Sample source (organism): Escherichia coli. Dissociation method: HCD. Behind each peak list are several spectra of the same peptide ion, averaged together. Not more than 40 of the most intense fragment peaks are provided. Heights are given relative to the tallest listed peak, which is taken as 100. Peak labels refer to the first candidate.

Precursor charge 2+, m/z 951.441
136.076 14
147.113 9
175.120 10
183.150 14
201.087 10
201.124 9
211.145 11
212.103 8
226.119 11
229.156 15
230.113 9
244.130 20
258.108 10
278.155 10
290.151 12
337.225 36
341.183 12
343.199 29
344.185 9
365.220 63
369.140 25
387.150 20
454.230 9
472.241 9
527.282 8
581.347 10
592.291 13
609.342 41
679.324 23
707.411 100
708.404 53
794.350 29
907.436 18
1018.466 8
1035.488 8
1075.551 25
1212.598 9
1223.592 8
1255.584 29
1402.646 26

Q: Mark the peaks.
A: 147.11 [y1 +K]; 278.16 [y2 +M]; 592.29 [y4 +WQ]; 679.32 [y5 +S]; 794.35 [y6 +N(+0.98)]; 907.44 [y7 +L]; 1035.49 [y8 +Q]; 1255.58 [y10 +GY]; 1402.65 [y11 +F]; 201.09 [b2 +EA]; 387.15 [b4 +AD]; 1018.47 [y8-NH3]; 369.14 [b4-H2O]; 244.13 [a3]; 258.11 [int AAD]; 136.08 [imm Y]

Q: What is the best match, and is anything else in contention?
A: EAADIFGYQLN(+0.98)SWQMK (prob. 99%)

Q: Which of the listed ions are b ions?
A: b2 and b4.

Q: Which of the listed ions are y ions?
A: y1, y2, y4, y5, y6, y7, y8, y10 and y11.

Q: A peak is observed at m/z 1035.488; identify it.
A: Peak m/z 1035.488 -> y8: the last 8 residues (QLNSWQMK), charge 1+.